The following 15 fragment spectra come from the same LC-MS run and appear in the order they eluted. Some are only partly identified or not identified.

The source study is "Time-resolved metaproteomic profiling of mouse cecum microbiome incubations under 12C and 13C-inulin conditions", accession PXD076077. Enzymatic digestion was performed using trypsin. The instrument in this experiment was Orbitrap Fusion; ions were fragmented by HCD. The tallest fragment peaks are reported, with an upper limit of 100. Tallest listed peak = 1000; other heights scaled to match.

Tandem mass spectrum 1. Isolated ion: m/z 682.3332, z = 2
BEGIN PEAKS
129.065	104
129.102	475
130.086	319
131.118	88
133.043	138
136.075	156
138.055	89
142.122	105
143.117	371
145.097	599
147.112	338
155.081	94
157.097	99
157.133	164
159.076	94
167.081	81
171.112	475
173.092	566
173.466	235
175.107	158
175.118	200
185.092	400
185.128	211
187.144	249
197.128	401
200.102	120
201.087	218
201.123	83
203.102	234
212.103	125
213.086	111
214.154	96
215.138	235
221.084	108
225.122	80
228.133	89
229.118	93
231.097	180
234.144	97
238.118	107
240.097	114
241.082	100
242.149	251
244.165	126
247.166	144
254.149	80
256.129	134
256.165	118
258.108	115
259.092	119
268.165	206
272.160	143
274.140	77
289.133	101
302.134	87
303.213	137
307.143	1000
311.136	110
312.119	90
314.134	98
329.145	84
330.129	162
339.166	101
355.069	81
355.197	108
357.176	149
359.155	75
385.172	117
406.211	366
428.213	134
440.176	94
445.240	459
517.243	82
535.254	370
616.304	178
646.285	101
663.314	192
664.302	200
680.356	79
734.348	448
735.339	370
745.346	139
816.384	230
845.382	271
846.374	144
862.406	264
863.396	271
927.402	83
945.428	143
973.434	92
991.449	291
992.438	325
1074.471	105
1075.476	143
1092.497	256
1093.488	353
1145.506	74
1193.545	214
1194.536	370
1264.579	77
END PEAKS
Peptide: VATTEQAQEVC(+57.02)K [probable, 90%]
What each peak is: 129.102 [y(1)-H2O] | 130.086 [y(1)-NH3] | 133.043 [imm. C(cam)] | 143.117 [a(2)] | 147.112 [y(1)] | 171.112 [b(2)] | 244.165 [a(3)] | 254.149 [b(3)-H2O] | 256.129 [internal ATT-H2O] | 272.160 [b(3)] | 274.140 [internal ATT] | 289.133 [y(2)-H2O] | 307.143 [y(2)] | 311.136 [internal EQA-H2O] | 329.145 [internal EQA] | 339.166 [internal QEV-H2O] | 355.197 [b(4)-H2O] | 357.176 [internal QEV] | 359.155 [internal TEQ] | 406.211 [y(3)] | 428.213 [internal AQEV] | 517.243 [y(4)-H2O] | 535.254 [y(4)] | 646.285 [y(5)-NH3] | 663.314 [y(5)] | 734.348 [y(6)] | 845.382 [y(7)-NH3] | 862.406 [y(7)] | 973.434 [y(8)-H2O] | 991.449 [y(8)] | 1075.476 [y(9)-NH3] | 1092.497 [y(9)] | 1193.545 [y(10)] | 1264.579 [y(11)]

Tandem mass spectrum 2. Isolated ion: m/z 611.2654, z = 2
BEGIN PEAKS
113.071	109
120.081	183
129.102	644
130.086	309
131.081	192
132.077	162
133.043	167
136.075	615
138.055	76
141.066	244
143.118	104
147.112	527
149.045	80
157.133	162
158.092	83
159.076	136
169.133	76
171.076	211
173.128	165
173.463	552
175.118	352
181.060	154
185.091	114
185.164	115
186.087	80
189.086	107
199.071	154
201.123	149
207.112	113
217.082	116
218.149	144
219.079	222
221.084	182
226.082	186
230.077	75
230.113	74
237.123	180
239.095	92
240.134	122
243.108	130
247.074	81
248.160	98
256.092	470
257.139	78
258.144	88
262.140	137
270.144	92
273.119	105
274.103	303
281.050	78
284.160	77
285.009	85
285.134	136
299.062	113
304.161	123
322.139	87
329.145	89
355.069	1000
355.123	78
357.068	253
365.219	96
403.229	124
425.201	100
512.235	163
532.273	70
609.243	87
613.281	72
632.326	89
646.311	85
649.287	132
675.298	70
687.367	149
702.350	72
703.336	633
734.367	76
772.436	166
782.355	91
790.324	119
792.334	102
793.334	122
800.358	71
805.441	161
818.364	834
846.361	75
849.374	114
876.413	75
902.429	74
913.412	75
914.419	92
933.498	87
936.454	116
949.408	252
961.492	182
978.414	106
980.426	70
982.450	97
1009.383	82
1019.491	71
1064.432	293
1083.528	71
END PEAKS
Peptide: GVDEDGNEVER selected as M+3 [probable, 90%]
What each peak is: 129.102 [a(2)] | 158.092 [y(1)-NH3] | 175.118 [y(1)] | 304.161 [y(2)] | 403.229 [y(3)] | 532.273 [y(4)] | 646.311 [y(5)] | 703.336 [y(6)] | 800.358 [y(7)-H2O] | 818.364 [y(7)]

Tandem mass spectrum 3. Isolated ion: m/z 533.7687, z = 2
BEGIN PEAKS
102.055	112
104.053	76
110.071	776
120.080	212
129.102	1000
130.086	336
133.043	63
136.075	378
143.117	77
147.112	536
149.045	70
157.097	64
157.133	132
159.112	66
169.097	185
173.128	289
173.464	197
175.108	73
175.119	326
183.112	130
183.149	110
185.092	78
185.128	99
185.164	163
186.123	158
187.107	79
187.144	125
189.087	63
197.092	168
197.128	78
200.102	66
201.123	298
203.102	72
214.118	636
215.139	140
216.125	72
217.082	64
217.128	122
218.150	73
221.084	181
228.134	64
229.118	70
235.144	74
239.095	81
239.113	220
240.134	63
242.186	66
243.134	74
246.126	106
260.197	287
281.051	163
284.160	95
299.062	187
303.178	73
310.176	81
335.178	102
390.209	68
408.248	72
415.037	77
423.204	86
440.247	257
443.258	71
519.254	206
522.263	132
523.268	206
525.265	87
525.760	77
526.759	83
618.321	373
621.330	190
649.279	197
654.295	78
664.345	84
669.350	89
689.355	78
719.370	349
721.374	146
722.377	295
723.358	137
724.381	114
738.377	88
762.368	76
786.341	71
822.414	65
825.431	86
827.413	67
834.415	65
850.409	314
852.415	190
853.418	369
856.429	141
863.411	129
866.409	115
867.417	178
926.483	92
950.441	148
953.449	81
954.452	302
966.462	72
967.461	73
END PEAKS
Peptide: ISTLSEEER selected as M+3 [favoured, 70%]
What each peak is: 102.055 [imm. E] | 173.128 [a(2)] | 175.119 [y(1)] | 183.112 [b(2)-H2O] | 201.123 [b(2)] | 284.160 [b(3)-H2O] | 423.204 [y(7)-H2O++] | 649.279 [y(5)] | 762.368 [y(6)] | 863.411 [y(7)] | 950.441 [y(8)]

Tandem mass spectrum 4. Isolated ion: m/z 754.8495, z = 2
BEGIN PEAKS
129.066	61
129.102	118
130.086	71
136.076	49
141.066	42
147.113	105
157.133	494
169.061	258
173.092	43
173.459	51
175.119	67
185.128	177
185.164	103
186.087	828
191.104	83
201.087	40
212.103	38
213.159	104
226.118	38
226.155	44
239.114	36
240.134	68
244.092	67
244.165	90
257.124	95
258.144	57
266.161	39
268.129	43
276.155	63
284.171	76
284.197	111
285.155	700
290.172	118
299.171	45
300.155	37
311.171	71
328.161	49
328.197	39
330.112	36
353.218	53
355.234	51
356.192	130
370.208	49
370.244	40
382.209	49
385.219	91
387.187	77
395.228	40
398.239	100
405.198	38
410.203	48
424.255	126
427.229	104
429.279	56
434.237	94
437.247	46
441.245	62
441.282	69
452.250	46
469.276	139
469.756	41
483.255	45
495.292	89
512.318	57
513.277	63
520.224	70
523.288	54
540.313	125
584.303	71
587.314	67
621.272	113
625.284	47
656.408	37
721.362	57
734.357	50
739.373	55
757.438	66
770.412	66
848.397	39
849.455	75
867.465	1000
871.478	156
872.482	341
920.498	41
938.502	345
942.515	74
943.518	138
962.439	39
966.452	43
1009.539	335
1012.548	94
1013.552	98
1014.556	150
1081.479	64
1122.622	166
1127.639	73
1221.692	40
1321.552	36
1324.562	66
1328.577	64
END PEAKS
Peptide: NAAIDSSNLTDEEK selected as M+2 [secure, 98%]
What each peak is: 129.102 [y(1)-H2O] | 130.086 [y(1)-NH3] | 147.113 [y(1)] | 169.061 [b(2)-NH3] | 186.087 [b(2)] | 239.114 [b(3)-H2O] | 257.124 [b(3)] | 258.144 [y(2)-H2O] | 276.155 [y(2)] | 370.208 [b(4)] | 387.187 [y(3)-H2O] | 405.198 [y(3)] | 520.224 [y(4)] | 621.272 [y(5)] | 734.357 [y(6)] | 848.397 [y(7)]

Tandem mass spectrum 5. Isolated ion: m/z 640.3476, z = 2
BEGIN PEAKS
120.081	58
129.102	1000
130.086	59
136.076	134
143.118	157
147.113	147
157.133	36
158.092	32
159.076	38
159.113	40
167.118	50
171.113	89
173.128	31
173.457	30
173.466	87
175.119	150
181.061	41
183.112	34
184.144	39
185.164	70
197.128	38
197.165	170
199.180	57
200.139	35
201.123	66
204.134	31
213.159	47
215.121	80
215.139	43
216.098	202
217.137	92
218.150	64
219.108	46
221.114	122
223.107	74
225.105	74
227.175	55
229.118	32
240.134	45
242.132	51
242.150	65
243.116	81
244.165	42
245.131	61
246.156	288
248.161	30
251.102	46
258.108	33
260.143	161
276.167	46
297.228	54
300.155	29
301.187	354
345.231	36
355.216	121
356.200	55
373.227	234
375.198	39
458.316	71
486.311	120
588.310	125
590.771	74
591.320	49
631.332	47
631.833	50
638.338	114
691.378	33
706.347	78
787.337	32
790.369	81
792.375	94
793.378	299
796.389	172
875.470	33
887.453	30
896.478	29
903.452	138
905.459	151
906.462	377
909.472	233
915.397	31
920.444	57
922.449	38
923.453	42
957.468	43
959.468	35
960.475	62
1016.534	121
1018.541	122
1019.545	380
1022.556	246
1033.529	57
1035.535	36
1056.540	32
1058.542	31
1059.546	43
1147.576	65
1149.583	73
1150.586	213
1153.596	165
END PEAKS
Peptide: KMILSETVEAR selected as M+3 [favoured, 70%]; MKIIGFSGSPNK selected as M+1 [outside chance, 10%]
What each peak is (best match): 158.092 [y(1)-NH3] | 175.119 [y(1)] | 242.132 [b(2)-H2O] | 243.116 [b(2)-NH3] | 246.156 [y(2)] | 260.143 [b(2)] | 345.231 [a(3)] | 355.216 [b(3)-H2O] | 356.200 [b(3)-NH3] | 373.227 [b(3)] | 375.198 [y(3)] | 458.316 [a(4)] | 486.311 [b(4)] | 887.453 [y(8)-NH3]

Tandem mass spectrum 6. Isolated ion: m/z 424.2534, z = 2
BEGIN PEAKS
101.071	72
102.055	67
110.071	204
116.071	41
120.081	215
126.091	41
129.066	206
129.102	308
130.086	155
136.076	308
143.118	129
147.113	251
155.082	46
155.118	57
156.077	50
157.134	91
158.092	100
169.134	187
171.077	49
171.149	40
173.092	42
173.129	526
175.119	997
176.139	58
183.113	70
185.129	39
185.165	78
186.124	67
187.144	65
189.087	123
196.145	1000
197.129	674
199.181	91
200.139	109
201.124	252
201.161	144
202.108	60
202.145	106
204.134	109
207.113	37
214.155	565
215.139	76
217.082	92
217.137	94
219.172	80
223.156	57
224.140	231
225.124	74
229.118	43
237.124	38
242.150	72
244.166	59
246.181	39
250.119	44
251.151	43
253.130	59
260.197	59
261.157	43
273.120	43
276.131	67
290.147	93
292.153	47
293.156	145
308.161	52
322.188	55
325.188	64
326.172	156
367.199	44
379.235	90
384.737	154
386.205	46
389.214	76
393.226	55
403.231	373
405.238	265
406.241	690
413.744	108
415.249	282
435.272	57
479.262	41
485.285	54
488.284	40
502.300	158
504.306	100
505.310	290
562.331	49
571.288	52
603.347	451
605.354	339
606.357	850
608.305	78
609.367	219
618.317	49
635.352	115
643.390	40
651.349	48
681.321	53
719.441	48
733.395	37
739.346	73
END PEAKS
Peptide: QITVLDR selected as M+3 [secure, 99%]
What each peak is: 101.071 [a(1)] | 158.092 [y(1)-NH3] | 175.119 [y(1)] | 214.155 [a(2)] | 224.140 [b(2)-H2O] | 225.124 [b(2)-NH3] | 242.150 [b(2)] | 273.120 [y(2)-NH3] | 290.147 [y(2)] | 325.188 [b(3)-H2O] | 326.172 [b(3)-NH3] | 386.205 [y(3)-NH3] | 403.231 [y(3)] | 413.744 [precursor-H2O++] | 502.300 [y(4)] | 603.347 [y(5)]

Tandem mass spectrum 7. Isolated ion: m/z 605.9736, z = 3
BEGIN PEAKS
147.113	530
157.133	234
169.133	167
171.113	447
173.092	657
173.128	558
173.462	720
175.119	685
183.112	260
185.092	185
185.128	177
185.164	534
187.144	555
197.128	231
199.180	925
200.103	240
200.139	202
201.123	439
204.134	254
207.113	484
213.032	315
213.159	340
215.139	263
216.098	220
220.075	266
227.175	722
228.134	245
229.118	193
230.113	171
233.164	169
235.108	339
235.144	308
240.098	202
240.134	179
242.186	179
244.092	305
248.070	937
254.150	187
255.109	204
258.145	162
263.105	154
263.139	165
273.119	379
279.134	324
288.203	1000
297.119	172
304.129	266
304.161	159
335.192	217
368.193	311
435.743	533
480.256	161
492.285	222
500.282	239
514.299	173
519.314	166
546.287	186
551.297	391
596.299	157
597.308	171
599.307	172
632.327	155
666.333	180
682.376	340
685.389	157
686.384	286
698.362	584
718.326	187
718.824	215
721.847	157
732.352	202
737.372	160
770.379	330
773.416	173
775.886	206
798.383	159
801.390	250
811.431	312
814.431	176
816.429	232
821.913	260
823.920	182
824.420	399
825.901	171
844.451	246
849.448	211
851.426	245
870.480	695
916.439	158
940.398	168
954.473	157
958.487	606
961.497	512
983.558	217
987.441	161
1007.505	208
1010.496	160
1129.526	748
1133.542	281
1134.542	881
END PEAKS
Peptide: TAGNTIKPWNADLEER selected as M+1 [favoured, 80%]
What each peak is: 173.092 [b(2)] | 175.119 [y(1)] | 230.113 [b(3)] | 304.161 [y(2)] | 546.287 [y(4)] | 686.384 [b(7)] | 732.352 [y(6)] | 821.913 [y(14)++] | 1129.526 [y(9)]

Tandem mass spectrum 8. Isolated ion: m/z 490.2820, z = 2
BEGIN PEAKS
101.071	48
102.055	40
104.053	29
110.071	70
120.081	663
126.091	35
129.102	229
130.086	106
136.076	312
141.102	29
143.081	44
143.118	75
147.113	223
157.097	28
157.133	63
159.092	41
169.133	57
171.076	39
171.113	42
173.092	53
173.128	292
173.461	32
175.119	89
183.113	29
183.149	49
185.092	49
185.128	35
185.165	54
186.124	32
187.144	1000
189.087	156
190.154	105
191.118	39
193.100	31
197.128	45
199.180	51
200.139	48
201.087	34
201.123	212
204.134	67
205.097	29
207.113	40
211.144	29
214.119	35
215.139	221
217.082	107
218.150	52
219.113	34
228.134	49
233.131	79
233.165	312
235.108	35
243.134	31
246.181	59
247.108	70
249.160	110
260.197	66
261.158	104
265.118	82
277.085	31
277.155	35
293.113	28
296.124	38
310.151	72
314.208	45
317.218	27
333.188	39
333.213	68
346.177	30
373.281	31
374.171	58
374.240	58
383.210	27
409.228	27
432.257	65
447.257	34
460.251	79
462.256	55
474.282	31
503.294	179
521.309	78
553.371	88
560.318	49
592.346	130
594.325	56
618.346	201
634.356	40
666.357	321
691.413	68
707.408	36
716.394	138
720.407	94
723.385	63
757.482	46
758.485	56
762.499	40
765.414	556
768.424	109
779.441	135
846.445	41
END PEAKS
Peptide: TSPIGFLNK selected as M+3 [outside chance, 30%]; FINLENVK selected as M+3 [outside chance, 10%]
What each peak is (best match): 120.081 [imm. F] | 129.102 [y(1)-H2O] | 130.086 [y(1)-NH3] | 147.113 [y(1)] | 171.076 [b(2)-H2O] | 189.087 [b(2)] | 261.158 [y(2)] | 374.240 [y(3)] | 503.294 [y(4)-H2O] | 521.309 [y(4)] | 691.413 [y(6)] | 716.394 [b(7)]

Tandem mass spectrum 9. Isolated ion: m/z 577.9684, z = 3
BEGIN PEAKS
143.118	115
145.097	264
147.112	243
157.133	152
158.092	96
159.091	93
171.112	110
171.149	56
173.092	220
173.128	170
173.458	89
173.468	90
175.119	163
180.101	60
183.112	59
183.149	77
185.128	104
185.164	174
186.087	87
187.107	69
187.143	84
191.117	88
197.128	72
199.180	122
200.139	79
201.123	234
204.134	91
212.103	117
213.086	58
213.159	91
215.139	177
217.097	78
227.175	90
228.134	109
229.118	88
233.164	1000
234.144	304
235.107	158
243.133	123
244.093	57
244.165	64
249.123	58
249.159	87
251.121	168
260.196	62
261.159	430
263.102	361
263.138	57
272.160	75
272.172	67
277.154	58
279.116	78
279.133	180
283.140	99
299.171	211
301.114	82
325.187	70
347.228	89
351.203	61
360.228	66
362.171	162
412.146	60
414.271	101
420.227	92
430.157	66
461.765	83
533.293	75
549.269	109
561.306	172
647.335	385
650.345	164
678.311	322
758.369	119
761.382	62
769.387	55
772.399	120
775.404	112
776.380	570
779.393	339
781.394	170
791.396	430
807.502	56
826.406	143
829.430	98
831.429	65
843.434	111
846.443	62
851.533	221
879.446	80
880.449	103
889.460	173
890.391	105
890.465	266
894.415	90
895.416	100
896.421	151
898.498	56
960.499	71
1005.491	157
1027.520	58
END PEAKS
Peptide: LFVNSPNALEGNE(+14.02)VSK [favoured, 70%]
What each peak is: 147.112 [y(1)] | 233.164 [a(2)] | 234.144 [y(2)] | 261.159 [b(2)] | 283.140 [internal PNA] | 299.171 [internal NAL] | 301.114 [internal EGN] | 360.228 [b(3)] | 561.306 [b(5)] | 647.335 [y(6)] | 758.369 [y(7)-H2O] | 772.399 [b(7)] | 776.380 [y(7)] | 826.406 [b(8)-NH3] | 843.434 [b(8)] | 889.460 [y(8)] | 960.499 [y(9)]

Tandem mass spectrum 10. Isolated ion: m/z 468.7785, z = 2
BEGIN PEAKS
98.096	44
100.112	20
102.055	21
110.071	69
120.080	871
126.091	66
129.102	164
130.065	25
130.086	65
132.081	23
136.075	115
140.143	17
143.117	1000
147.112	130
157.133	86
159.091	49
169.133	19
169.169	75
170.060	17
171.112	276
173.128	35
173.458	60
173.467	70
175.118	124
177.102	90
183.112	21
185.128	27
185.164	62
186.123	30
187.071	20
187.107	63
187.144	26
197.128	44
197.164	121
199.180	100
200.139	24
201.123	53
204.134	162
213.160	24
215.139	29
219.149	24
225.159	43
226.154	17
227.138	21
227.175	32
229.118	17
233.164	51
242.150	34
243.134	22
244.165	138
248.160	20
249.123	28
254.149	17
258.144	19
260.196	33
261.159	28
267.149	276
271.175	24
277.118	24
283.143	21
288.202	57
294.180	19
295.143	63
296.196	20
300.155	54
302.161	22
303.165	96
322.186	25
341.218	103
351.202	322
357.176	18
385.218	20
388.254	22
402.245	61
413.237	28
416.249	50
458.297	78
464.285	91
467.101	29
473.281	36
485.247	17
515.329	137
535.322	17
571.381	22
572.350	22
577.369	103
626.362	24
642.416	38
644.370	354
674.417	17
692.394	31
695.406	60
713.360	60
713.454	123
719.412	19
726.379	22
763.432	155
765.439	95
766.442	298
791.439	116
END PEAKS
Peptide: AVADLLFGK selected as M+3 [secure, 99%]
What each peak is: 120.080 [imm. F] | 129.102 [y(1)-H2O] | 130.086 [y(1)-NH3] | 143.117 [a(2)] | 147.112 [y(1)] | 171.112 [b(2)] | 186.123 [y(2)-H2O] | 187.071 [internal AD] | 187.107 [y(2)-NH3] | 199.180 [internal LL-CO] | 201.123 [internal DL-CO] | 204.134 [y(2)] | 227.175 [internal LL] | 229.118 [internal DL] | 233.164 [internal LF-CO] | 242.150 [b(3)] | 261.159 [internal LF] | 300.155 [internal ADL] | 351.202 [y(3)] | 357.176 [b(4)] | 413.237 [internal ADLL] | 464.285 [y(4)] | 577.369 [y(5)] | 692.394 [y(6)] | 763.432 [y(7)]

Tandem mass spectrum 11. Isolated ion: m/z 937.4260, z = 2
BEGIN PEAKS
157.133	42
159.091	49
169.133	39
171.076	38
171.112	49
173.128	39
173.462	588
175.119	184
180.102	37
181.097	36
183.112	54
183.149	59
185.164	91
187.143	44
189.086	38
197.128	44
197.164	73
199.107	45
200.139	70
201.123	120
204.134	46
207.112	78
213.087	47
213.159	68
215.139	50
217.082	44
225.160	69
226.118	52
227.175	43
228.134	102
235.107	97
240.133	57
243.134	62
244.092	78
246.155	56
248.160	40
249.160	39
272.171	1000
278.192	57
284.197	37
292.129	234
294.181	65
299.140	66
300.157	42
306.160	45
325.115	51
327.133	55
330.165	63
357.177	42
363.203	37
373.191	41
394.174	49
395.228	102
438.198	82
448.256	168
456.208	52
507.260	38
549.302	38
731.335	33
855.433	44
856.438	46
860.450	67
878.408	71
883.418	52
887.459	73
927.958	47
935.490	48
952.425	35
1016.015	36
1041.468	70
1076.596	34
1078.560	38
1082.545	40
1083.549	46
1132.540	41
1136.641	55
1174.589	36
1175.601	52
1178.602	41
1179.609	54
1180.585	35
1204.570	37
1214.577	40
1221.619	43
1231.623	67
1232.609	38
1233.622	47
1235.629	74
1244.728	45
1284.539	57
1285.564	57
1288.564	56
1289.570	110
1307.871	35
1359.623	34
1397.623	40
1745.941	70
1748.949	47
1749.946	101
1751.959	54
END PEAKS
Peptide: GSISEINEYFTENDPR selected as M+3 [favoured, 70%]
What each peak is: 175.119 [y(1)] | 240.133 [b(3)-H2O] | 272.171 [y(2)] | 330.165 [internal ISE] | 357.177 [internal EIN] | 456.208 [b(5)-H2O] | 731.335 [y(6)] | 878.408 [y(7)] | 1041.468 [y(8)] | 1284.539 [y(10)] | 1397.623 [y(11)]

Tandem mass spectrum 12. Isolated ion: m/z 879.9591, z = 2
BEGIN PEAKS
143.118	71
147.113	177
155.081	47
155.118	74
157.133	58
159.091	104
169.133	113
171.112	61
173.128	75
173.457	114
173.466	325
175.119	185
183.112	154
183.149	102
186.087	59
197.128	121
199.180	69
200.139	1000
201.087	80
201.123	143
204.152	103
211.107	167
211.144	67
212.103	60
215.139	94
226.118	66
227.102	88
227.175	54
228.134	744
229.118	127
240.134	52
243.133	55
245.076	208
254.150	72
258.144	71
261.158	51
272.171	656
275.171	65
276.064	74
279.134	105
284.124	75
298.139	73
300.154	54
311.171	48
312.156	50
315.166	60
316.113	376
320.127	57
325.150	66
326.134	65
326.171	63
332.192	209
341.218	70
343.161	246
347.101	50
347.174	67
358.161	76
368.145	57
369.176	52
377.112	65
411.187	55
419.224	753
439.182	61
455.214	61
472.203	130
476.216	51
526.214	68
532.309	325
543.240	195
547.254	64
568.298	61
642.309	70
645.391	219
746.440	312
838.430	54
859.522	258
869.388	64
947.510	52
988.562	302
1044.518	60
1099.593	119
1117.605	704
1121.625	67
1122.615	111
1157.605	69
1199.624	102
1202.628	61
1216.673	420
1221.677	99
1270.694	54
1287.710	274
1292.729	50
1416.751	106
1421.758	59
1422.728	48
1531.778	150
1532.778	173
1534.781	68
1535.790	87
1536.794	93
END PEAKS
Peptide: NLDEAVEELTLISGQK [secure, 99%]
What each peak is: 143.118 [internal AV-CO] | 147.113 [y(1)] | 171.112 [internal AV] | 173.128 [internal IS-CO] | 183.112 [internal IS-H2O] | 186.087 [internal GQ] | 197.128 [internal LT-H2O] | 199.180 [internal LI-CO] | 200.139 [a(2)] | 201.087 [internal EA] | 201.123 [internal IS] | 211.107 [b(2)-NH3] | 215.139 [internal LT] | 227.175 [internal LI] | 228.134 [b(2)] | 229.118 [internal LD] | 243.133 [internal EL] | 245.076 [internal DE] | 258.144 [y(2)-NH3] | 275.171 [y(2)] | 300.154 [internal EAV] | 315.166 [a(3)] | 316.113 [internal DEA] | 325.150 [b(3)-H2O] | 326.134 [b(3)-NH3] | 332.192 [y(3)] | 343.161 [b(3)] | 358.161 [internal LDE] | 419.224 [y(4)] | 472.203 [b(4)] | 526.214 [b(5)-NH3] | 532.309 [y(5)] | 543.240 [b(5)] | 642.309 [b(6)] | 645.391 [y(6)] | 746.440 [y(7)] | 859.522 [y(8)] | 988.562 [y(9)] | 1099.593 [y(10)-H2O] | 1117.605 [y(10)] | 1216.673 [y(11)] | 1270.694 [y(12)-NH3] | 1287.710 [y(12)] | 1416.751 [y(13)] | 1531.778 [y(14)] | 1532.778 [y(14) isotope]

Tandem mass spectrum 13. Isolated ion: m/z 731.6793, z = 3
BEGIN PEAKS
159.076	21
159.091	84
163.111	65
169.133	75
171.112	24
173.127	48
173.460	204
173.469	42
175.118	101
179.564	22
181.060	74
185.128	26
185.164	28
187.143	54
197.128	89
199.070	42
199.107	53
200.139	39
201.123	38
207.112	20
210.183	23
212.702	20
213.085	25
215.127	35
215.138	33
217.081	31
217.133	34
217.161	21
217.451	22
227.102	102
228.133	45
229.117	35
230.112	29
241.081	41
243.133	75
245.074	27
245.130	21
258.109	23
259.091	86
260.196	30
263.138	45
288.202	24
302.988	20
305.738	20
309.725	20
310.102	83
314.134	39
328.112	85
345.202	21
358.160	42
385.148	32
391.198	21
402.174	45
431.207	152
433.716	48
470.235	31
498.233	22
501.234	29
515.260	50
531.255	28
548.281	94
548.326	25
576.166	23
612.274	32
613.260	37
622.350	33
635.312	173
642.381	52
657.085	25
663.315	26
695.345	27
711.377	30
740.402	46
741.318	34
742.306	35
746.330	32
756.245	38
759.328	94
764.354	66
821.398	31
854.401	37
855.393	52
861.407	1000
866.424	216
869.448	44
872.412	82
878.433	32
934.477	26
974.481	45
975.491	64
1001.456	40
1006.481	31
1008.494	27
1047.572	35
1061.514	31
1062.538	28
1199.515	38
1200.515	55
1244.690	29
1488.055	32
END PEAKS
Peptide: QSWIDEIEESLPESPFER selected as M+2 [secure, 99%]
What each peak is: 159.091 [imm. W] | 173.127 [internal SL-CO] | 175.118 [y(1)] | 199.070 [b(2)-NH3] | 199.107 [internal PE-CO] | 201.123 [internal SL] | 215.138 [internal EI-CO] | 217.081 [internal ES] | 217.133 [internal PF-CO] | 227.102 [internal PE] | 229.117 [internal ID] | 241.081 [internal EE-H2O] | 243.133 [internal EI] | 245.074 [internal DE] | 245.130 [internal PF] | 259.091 [internal EE] | 314.134 [internal PES] | 358.160 [internal IDE] | 385.148 [b(3)-NH3] | 402.174 [b(3)] | 431.207 [y(7)++] | 498.233 [b(4)-NH3] | 515.260 [b(4)] | 531.255 [y(4)-NH3] | 548.281 [y(4)] | 612.274 [b(5)-H2O] | 613.260 [b(5)-NH3] | 635.312 [y(5)] | 741.318 [b(6)-H2O] | 742.306 [b(6)-NH3] | 759.328 [b(6)] | 764.354 [y(6)] | 854.401 [b(7)-H2O] | 855.393 [b(7)-NH3] | 861.407 [y(7)] | 872.412 [b(7)] | 1001.456 [b(8)] | 1061.514 [y(9)] | 1199.515 [b(10)-H2O] | 1200.515 [b(10)-H2O isotope]

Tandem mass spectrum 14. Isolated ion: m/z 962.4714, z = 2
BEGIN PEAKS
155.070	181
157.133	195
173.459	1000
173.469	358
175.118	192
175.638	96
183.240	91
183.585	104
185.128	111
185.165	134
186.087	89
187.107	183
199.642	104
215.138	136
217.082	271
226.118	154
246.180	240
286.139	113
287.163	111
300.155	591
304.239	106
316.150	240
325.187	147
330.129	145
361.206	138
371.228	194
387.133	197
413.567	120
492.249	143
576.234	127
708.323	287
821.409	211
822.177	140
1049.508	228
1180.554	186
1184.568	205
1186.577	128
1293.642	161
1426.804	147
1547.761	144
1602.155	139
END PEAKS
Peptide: IADVDNLMDLLSEMDVK selected as M+3 [secure, 99%]
What each peak is: 157.133 [a(2)] | 185.128 [b(2)] | 246.180 [y(2)] | 286.139 [internal ADV] | 300.155 [b(3)] | 330.129 [internal DVD] | 361.206 [y(3)] | 492.249 [y(4)] | 708.323 [y(6)] | 821.409 [y(7)] | 1049.508 [y(9)] | 1180.554 [y(10)] | 1293.642 [y(11)]

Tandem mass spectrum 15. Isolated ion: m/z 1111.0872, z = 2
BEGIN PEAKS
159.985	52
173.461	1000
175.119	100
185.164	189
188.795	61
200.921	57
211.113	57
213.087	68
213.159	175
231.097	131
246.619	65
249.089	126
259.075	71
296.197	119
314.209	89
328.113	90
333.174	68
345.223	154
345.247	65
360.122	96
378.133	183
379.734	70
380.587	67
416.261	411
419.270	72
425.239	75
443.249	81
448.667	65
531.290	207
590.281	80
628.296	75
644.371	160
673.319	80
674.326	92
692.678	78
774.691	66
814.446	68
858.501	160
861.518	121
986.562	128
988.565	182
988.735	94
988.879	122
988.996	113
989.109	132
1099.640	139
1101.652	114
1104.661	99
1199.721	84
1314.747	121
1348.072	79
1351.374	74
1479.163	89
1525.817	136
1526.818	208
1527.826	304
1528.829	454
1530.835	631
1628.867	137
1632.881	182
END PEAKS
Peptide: VLTEM(+15.99)TPQQVIDTMLASGLR selected as M+2 [favoured, 75%]
What each peak is: 175.119 [y(1)] | 185.164 [a(2)] | 213.159 [b(2)] | 296.197 [b(3)-H2O] | 314.209 [b(3)] | 345.223 [y(3)] | 425.239 [b(4)-H2O] | 443.249 [b(4)] | 590.281 [b(5)] | 673.319 [b(6)-H2O] | 674.326 [b(6)-H2O isotope] | 1528.829 [y(14)]